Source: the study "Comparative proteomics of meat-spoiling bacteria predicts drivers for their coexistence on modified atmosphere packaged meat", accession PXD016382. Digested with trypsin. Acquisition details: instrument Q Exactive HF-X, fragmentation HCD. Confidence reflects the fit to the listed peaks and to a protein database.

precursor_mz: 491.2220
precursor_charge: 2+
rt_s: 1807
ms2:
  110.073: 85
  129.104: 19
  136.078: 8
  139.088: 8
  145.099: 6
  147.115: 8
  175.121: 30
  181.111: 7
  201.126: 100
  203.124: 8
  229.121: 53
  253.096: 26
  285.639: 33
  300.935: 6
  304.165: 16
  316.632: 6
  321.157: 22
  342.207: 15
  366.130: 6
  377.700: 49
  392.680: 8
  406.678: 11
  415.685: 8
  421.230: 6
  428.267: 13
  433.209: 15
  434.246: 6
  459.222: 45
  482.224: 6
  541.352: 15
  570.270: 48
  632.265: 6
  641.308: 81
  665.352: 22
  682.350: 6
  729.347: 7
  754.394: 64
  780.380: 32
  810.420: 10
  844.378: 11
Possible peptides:
  HDMLYM(+15.99)R (0.65)
  HDM(+15.99)LYMR (0.30)
From protein: Ribokinase (rbsK, A0A9Q3SY32) | Location: 266-272 | Organism: Leuconostoc gasicomitatum
Assignments (best match): 110.073 imm. H; 136.078 imm. Y; 175.121 y1; 253.096 b2; 366.130 b3-H2O; 459.222 prec-CH4SO 2+; 729.347 y5; 844.378 y6